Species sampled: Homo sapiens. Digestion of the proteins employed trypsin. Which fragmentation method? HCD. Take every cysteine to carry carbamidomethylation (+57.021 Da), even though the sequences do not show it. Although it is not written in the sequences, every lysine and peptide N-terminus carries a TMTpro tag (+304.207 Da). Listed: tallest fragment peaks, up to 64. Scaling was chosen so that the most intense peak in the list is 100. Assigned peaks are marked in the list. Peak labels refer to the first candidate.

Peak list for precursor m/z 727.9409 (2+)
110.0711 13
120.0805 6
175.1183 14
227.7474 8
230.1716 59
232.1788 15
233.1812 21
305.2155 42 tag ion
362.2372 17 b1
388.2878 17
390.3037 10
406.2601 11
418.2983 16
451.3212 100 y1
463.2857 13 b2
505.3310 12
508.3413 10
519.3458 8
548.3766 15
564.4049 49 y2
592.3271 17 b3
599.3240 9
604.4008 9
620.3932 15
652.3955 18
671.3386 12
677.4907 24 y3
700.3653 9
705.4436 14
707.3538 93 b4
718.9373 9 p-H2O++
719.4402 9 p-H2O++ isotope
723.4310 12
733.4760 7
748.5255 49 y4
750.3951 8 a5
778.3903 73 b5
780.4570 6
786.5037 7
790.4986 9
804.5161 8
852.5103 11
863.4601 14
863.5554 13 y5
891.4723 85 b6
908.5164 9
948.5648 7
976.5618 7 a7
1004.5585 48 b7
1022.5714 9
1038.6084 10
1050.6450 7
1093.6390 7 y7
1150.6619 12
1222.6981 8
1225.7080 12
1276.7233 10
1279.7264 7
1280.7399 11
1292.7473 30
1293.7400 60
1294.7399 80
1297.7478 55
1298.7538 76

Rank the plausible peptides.
GTEDALLK
Confidence in the match: 99%
Not ruled out: none